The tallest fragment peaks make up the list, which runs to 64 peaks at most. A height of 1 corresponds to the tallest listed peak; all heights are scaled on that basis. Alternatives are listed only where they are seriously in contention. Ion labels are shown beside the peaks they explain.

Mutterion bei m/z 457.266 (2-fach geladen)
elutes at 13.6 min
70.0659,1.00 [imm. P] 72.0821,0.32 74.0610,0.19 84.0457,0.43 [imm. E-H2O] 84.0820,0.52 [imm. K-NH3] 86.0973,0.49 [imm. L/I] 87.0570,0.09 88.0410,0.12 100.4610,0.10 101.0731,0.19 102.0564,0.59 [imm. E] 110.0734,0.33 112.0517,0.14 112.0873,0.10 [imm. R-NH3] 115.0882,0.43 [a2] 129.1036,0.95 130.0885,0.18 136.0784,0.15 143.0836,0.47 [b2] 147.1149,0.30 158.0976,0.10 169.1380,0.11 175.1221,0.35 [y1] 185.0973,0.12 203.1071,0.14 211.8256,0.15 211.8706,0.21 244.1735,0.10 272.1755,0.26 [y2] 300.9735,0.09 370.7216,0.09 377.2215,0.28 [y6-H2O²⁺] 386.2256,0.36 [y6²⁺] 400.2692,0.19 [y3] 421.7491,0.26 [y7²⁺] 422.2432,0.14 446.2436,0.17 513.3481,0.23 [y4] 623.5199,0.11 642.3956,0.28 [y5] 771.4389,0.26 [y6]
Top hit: AAEELKPR [confident, 99%]
PTMs: none | Bonds covered: 7 of 7 | Protein: mRNA export factor RAE1 (RAE1, P78406) | Protein positions: 358-365 | Measured neutral mass: 912.517 Da | Specificity: one end was not made by the enzyme

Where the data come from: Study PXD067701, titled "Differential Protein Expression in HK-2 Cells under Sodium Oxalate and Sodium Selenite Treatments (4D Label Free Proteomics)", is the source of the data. The sample was obtained from Homo sapiens. Enzyme used for proteolysis: trypsin. Precursors were fragmented using HCD; instrument: Q Exactive.